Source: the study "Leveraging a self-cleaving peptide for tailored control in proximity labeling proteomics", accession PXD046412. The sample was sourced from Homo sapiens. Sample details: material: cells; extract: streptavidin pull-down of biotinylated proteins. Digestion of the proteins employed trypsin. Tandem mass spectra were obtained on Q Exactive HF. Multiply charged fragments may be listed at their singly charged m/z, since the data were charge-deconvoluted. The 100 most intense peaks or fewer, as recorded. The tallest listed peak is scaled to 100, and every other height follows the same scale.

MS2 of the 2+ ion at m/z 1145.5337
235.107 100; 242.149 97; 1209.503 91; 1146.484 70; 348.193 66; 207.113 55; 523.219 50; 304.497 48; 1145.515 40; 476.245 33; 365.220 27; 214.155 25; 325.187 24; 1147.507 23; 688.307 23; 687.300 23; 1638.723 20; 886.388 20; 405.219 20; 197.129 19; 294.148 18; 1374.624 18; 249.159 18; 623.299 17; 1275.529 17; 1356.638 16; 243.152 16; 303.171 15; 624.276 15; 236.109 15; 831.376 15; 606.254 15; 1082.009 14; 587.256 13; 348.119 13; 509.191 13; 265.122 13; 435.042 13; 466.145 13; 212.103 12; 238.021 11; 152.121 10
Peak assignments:
y2	294.148
y5	687.300
y9	1209.503
b2	235.107
b3	348.193
b4	476.245
y5-CH4SO	623.299
y9-CH4SO	1145.515
a2	207.113
internal-PYFD	523.219
b2 isotope	236.109
Sequence: AYIQITYVEPYFDTYEM[Oxidation]K
Conf.: 0.90
Runners-up: none in contention
Modified residues: oxidation on M17 | Molecular formula: C108H152N20O33S | Mass error: -1.0 ppm | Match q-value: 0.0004 | From protein: Dedicator of cytokinesis protein 7 (DOCK7, Q96N67) | Taxon: Homo sapiens | Measured neutral mass: 2289.053 Da | Stretches of unproven order: A1-Y2, I5-E9, P10-D13, T14-E16, M17-K18